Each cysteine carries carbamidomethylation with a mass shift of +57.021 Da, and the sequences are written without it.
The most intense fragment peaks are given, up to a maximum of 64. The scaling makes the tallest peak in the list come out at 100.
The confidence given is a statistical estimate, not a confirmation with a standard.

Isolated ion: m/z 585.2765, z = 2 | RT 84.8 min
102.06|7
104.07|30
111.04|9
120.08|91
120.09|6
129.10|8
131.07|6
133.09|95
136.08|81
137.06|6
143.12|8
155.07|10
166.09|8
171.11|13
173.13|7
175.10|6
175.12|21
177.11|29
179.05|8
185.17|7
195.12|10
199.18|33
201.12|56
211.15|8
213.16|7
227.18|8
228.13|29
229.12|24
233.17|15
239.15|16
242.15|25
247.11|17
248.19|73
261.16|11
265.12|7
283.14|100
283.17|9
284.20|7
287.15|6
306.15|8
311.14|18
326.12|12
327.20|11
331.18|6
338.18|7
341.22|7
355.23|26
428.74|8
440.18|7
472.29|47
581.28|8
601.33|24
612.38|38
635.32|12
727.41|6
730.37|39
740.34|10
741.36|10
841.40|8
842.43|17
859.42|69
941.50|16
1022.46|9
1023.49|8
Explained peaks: 175.12: y1, 472.29: y4, 601.33: y5, 730.37: y6, 859.42: y7, 311.14: b2, 440.18: b3, 228.13: y4-NH3 2+, 841.40: y7-H2O, 283.14: a2, 173.13: internal-LS-CO, 201.12: internal-LS, 211.15: internal-PL, 102.06: imm. E, 120.08: imm. F, 136.08: imm. Y
Top hit: FYEEEPLSR
Match confidence: secure, 99%
Calculated mass: 1168.5401 Da; Explained intensity: 45%; Bonds covered: 5 of 8; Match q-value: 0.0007; Taxon: Marchantia polymorpha; Precursor neutral mass: 1168.538 Da

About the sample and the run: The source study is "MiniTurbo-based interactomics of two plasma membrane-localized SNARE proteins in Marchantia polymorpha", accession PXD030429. Sample from Marchantia polymorpha. Cleaved with trypsin. The spectra come from Q Exactive, and fragmentation was by HCD.